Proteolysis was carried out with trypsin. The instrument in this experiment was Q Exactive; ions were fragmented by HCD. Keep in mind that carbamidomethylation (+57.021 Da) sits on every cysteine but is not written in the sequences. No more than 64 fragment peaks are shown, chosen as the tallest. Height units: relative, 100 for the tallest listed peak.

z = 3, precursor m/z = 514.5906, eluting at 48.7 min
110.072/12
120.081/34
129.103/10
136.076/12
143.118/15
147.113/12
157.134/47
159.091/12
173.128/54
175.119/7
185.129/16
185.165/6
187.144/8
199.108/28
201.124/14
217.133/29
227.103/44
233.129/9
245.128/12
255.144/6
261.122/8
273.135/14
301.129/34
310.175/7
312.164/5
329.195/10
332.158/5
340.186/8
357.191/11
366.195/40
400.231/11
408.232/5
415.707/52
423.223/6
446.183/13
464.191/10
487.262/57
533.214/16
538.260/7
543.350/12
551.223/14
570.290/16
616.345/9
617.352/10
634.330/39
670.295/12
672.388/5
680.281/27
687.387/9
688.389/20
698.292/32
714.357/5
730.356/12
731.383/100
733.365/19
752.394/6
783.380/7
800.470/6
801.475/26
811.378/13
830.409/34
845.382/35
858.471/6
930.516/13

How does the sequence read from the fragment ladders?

A neutral mass of 1540.750 Da follows from the precursor at m/z 514.5906 with charge 3+.

y ions: C-terminus first, starting mass water plus a proton (19.018):
y1 175.119: +156.101 = R
y3 329.195: +154.076 = a gap that fits G + P (order open)
y4 400.231: +71.036 = A
y5 487.262: +87.031 = S
y6 634.330: +147.068 = F
y7 731.383: +97.053 = P
Intact peptide (MH+) less the final y ion: 810.37 = a gap (residues unknown)

b series from the N-terminal end, starting value H+ (1.007):
b2 301.129: +300.122 = a gap that fits H + Y, or N + W (order open)
b3 464.191: +163.062 = Y
b4 551.223: +87.032 = S
b5 698.292: +147.069 = F
b6 811.378: +113.086 = L/I

Combined: [gap 300.122]YSFLPFSA[gap 154.076]R. These steps give only the mass of each gap. Any L could be I.

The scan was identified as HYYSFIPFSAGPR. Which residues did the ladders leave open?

300.122 = HY (calculated 300.122)
154.076 = GP (calculated 154.074)
Peptide mass: 1540.746 Da (calculated).

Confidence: 99%
Labelled peaks:
* 110.072 = immonium H
* 120.081 = immonium F
* 136.076 = immonium Y
* 175.119 = y1
* 217.133 = PF-CO internal
* 245.128 = PF internal
* 255.144 = y2-NH3
* 273.135 = a2
* 301.129 = b2
* 312.164 = y3-NH3
* 329.195 = y3
* 332.158 = PFS internal
* 357.191 = y7-H2O++
* 366.195 = y7++
* 400.231 = y4
* 446.183 = b3-H2O
* 464.191 = b3
* 487.262 = y5
* 533.214 = b4-H2O
* 551.223 = b4
* 634.330 = y6
* 670.295 = a5
* 680.281 = b5-H2O
* 698.292 = b5
* 714.357 = y7-NH3
* 731.383 = y7
* 783.380 = a6
* 811.378 = b6